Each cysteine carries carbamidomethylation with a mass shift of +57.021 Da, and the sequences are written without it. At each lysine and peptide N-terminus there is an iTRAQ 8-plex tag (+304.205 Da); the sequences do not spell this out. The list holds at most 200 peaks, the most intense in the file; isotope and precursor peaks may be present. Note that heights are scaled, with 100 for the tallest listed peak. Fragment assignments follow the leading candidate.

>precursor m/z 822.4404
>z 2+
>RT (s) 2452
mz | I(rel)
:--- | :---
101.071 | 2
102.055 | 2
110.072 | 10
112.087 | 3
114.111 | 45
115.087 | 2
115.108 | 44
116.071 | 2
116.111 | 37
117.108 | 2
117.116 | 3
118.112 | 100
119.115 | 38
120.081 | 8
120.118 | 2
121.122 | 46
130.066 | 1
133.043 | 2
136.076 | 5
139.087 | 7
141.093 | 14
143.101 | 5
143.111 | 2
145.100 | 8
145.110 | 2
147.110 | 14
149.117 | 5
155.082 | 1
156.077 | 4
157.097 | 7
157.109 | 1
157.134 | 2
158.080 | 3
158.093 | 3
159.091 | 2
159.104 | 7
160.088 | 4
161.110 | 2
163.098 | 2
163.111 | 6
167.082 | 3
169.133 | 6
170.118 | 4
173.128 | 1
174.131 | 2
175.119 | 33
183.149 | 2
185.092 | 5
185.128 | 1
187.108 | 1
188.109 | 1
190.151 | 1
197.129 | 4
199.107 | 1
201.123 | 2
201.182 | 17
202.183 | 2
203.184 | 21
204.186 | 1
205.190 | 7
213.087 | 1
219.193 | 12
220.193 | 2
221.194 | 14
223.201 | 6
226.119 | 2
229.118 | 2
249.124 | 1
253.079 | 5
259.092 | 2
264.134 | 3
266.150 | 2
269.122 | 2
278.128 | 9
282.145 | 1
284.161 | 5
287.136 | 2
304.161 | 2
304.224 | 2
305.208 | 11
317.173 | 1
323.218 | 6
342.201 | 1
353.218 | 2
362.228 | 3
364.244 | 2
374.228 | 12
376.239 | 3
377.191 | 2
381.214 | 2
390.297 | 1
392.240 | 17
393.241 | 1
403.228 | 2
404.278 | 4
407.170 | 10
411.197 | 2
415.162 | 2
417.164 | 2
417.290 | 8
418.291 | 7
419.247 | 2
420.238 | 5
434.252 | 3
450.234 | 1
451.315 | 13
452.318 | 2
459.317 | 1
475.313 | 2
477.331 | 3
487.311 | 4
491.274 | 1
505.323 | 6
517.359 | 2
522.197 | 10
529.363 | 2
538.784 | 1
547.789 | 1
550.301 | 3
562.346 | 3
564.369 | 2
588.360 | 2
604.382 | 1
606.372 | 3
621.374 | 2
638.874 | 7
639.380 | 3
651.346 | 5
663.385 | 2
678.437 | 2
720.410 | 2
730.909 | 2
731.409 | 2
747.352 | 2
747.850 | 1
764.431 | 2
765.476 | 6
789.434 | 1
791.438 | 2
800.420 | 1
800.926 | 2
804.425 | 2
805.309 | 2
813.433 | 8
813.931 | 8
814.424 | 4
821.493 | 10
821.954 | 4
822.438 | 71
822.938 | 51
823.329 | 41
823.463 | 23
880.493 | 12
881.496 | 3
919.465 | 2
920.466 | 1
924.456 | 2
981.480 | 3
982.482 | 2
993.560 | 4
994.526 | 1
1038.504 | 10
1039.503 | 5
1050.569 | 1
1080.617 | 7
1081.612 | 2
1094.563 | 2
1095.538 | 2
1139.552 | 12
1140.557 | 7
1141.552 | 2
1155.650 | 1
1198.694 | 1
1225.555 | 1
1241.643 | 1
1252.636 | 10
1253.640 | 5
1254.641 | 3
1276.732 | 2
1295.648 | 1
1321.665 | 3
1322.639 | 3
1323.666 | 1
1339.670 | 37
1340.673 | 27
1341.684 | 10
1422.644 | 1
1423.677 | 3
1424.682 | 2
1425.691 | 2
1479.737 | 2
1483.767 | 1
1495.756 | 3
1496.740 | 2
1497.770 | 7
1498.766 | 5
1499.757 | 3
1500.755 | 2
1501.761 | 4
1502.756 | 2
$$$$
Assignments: 175.119 y1 +R, 304.161 y2 +E, 403.228 y3 +V, 550.301 y4 +F, 651.346 y5 +T, 764.431 y6 +I, 924.456 y7 +C, 981.480 y8 +G, 1038.504 y9 +G, 1139.552 y10 +T, 1252.636 y11 +L, 392.240 b1 +S, 505.323 b2 +L, 606.372 b3 +T, 720.410 b5 +GG, 1241.643 b9, 157.109 y1-H2O, 158.093 y1-NH3, 287.136 y2-NH3, 487.311 b2-H2O, 588.360 b3-H2O, 477.331 a2, 813.433 precursor-H2O²⁺, 822.438 precursor²⁺, 102.055 E immonium, 112.087 R-NH3 immonium, 133.043 C(cam) immonium, 114.111 reporter ion, 115.108 reporter ion, 116.111 reporter ion, 117.108 reporter ion, 117.116 reporter ion, 118.112 reporter ion, 119.115 reporter ion, 120.118 reporter ion, 121.122 reporter ion, 393.241 b1 iso1, 813.931 precursor-H2O²⁺ iso1, 822.938 precursor²⁺ iso1, 982.482 y8 iso1, 1039.503 y9 iso1, 1140.557 y10 iso1, 1141.552 y10 iso2, 1253.640 y11 iso1, 1254.641 y11 iso2
Interpretation: SLTGGCITFVER, 0.99
Modified residues: only the fixed ones
Chemical formula: C64[13C]7H118N19[15N]O22S
Monoisotopic mass: 1642.8655 Da
Precursor error: +0.4 ppm
Intensity explained: 47%
Protein match: Metalloendopeptidase (C7M84_021846, A0A423S926)
Residues: 97-108
Protein's organism: Penaeus vannamei
Measured neutral mass: 1642.866 Da

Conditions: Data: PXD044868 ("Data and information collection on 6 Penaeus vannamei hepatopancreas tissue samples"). Taxon: Penaeus vannamei. The proteins were cleaved with trypsin. Spectrometer: Q Exactive HF.